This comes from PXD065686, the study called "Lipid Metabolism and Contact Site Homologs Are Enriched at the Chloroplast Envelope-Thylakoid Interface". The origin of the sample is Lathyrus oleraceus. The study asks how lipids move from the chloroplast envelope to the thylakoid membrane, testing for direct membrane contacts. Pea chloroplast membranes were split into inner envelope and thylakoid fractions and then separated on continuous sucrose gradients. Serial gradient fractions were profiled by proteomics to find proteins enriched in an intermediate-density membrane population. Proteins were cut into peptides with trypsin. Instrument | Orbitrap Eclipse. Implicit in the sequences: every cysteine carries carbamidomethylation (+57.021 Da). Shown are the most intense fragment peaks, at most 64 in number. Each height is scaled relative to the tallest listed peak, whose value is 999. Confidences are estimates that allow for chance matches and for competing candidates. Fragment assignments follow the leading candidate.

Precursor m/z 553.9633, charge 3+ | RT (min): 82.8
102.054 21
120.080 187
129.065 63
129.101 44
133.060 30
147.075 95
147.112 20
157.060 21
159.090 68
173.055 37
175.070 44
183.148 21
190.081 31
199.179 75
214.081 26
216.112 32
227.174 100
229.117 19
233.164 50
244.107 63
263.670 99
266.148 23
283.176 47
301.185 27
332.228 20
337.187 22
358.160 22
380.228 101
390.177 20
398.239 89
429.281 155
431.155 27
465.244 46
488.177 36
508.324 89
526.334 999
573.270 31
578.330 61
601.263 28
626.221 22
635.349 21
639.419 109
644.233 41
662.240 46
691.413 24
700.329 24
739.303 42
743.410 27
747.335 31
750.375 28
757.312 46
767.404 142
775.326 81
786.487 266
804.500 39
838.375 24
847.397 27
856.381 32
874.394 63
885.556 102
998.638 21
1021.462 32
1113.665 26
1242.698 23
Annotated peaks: y1 +K 147.112, y3 +GK 332.228, y4 +P 429.281, y5 +P 526.334, y5²⁺ 263.670, y6 +I 639.419, y7 +F 786.487, y8 +V 885.556, y9 +L 998.638, y10 +D 1113.665, y11 +E 1242.698, y13²⁺ +GW 743.410, b2 +SS 175.070, b6 662.240, b7 +L 775.326, b8 +V 874.394, b9 +F 1021.462, y1-H2O 129.101, b2-H2O 157.060, b3-H2O 214.081, b6-H2O 644.233, b7-H2O 757.312, b8-H2O 856.381, a2 147.075, a7 747.335, internal-GW-CO 216.112, internal-DL 229.117, internal-GW 244.107, internal-PGK 283.176, internal-EDL 358.160, internal-PPGK 380.228, internal-WED 431.155, internal-GWED 488.177, Imm-E 102.054, Imm-F 120.080, Imm-W 159.090
Proposed peptides:
1. SSGWEDLVFIPPGKK - almost certain, 99%
PTMs: none; Monoisotopic mass: 1658.8668 Da; Error: +0.8 ppm; Backbone bonds with an ion: 11 of 14